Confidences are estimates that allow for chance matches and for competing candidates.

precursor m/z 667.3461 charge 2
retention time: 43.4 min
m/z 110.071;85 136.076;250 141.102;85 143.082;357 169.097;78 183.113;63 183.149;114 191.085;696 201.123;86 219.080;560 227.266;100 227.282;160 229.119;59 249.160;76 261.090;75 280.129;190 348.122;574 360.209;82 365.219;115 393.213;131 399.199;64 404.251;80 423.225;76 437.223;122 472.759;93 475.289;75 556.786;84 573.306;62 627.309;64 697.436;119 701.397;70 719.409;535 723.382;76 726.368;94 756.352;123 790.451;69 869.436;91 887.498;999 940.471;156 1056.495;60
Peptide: SMEVPAPFAGTVK, 99%
Modified residues: none | Monoisotopic mass: 1332.6748 Da | Precursor error: +2.2 ppm | Share of listed intensity explained: 62% | Cleavages seen: 7 of 12 | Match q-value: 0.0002 | Cleavage: one end was not made by the enzyme | Order taken from the database: S1-M2, P7-F8, G10-K13
Assigned peaks:
m/z 110.071;85(unassigned) 136.076;250(unassigned) 141.102;85(PA-CO internal) 143.082;357(unassigned) 169.097;78(PA internal) 183.113;63(TV-H2O internal) 183.149;114(unassigned) 191.085;696(a_2) 201.123;86(TV internal) 219.080;560(b_2) 227.266;100(unassigned) 227.282;160(unassigned) 229.119;59(EV internal) 249.160;76(unassigned) 261.090;75(ME internal) 280.129;190(unassigned) 348.122;574(b_3) 360.209;82(y_7++) 365.219;115(VPAP internal) 393.213;131(unassigned) 399.199;64(unassigned) 404.251;80(y_4) 423.225;76(unassigned) 437.223;122(unassigned) 472.759;93(unassigned) 475.289;75(y_5) 556.786;84(unassigned) 573.306;62(PFAGTV internal) 627.309;64(unassigned) 697.436;119(unassigned) 701.397;70(y_7-H2O) 719.409;535(y_7) 723.382;76(unassigned) 726.368;94(unassigned) 756.352;123(unassigned) 790.451;69(y_8) 869.436;91(unassigned) 887.498;999(y_9) 940.471;156(unassigned) 1056.495;60(unassigned)

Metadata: Protease for the digest: trypsin. The technique used to fragment the peptides was HCD.